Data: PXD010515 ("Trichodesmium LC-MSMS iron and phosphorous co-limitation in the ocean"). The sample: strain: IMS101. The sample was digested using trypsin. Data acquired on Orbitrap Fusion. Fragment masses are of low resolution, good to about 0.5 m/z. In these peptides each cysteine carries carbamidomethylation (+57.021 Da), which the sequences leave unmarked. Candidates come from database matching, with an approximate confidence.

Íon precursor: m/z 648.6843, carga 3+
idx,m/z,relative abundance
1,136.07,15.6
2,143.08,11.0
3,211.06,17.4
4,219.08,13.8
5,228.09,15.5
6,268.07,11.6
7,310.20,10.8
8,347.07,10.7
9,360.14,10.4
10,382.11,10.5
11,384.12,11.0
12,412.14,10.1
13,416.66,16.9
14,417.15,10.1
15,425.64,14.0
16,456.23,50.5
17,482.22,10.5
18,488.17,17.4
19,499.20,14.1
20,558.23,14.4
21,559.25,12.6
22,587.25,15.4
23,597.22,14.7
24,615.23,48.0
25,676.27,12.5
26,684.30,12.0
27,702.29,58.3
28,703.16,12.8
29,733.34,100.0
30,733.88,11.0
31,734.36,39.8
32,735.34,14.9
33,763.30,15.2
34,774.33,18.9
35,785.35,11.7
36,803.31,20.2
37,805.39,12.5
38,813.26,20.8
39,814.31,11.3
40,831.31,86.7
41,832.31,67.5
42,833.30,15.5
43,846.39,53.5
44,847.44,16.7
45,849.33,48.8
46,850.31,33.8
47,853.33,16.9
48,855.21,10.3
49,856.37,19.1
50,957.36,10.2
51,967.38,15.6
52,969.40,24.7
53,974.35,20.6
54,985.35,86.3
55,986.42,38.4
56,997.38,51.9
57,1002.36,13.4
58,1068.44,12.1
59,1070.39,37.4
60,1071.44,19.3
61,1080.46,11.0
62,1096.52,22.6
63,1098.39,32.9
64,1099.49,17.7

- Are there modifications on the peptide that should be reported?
  No modification to report.

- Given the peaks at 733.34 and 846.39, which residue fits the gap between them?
  Delta = 113.05; match: leucine or isoleucine (L/I) (residue mass 113.08).

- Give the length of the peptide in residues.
  18 residues.

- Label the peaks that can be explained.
  733.34 [y7]; 831.31 [b7]; 985.35 [b9]; 702.29 [b6]; 846.39 [y8]; 456.23 [y4]; 615.23 [b5]; 986.42 [b9 iso1]; 1098.39 [b10]; 1096.52 [y11-17]; 813.26 [b7-18]; 803.31 [a7]; 1099.49 [b10 iso1]; 847.44 [y8 iso1]; 967.38 [b9-18]; 136.07 [immonium Y]; 228.09 [y2-18]; 587.25 [a5]; 597.22 [b5-18 or b11-18(2+)]; 703.16 [b6 iso1]; 676.27 [y6]; 684.30 [b6-18]; 1080.46 [b10-18]; 310.20 [y5(2+)]; 382.11 [b3-17]

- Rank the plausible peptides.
  EIRDTSEPGLLGGYPLVK (very strong)

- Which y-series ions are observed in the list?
  y4, y5, y6, y7 and y8.

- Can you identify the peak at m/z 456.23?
  m/z: 456.23 | Ion: y4 | Description: the last 4 residues (PLVK), charge 1+

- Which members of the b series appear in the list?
  b5, b6, b7, b9 and b10.